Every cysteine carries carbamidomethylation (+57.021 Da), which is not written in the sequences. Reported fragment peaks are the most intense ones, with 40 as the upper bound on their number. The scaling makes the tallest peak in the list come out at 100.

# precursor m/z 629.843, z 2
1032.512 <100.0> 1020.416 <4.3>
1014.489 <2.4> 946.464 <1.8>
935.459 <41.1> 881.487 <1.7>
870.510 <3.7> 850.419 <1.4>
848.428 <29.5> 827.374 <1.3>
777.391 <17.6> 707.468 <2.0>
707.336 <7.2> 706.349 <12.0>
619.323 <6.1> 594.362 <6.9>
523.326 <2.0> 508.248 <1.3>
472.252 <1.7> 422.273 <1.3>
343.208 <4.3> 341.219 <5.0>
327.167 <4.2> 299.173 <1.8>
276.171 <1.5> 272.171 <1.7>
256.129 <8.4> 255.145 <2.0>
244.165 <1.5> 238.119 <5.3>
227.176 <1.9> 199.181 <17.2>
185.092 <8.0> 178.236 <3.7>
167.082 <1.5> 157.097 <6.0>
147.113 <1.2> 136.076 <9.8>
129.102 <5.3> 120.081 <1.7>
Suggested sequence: IIPSAASFEAPR (0.99)
Formula: C57H91N15O17; Intensity explained: 81%; Bonds covered: 9 of 11; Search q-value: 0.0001; Precursor neutral mass: 1257.671 Da
Peaks accounted for:
272.171 → y2 +PR
343.208 → y3 +A
472.252 → y4 +E
619.323 → y5 +F
706.349 → y6 +S
777.391 → y7 +A
848.428 → y8 +A
935.459 → y9 +S
1032.512 → y10 +P
227.176 → b2 +II
255.145 → y2-NH3
508.248 → y10-NH3++
199.181 → a2
157.097 → PS-CO internal
167.082 → PS-H2O internal
185.092 → PS internal
238.119 → PSA-H2O internal
256.129 → PSA internal
327.167 → PSAA internal
120.081 → F immonium

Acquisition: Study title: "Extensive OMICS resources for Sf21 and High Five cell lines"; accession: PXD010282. The study's record names Spodoptera frugiperda and Trichoplusia ni. Sample conditions: strain: High Five; material: cells; extract: tryptic peptides, high pH reversed-phase prefractionated; method: MaxQuant Andromeda peak list, HCD FTMS. The sample was digested using trypsin. Peaks come from MaxQuant's processed lists, in which most multiply charged fragments are given as 1+.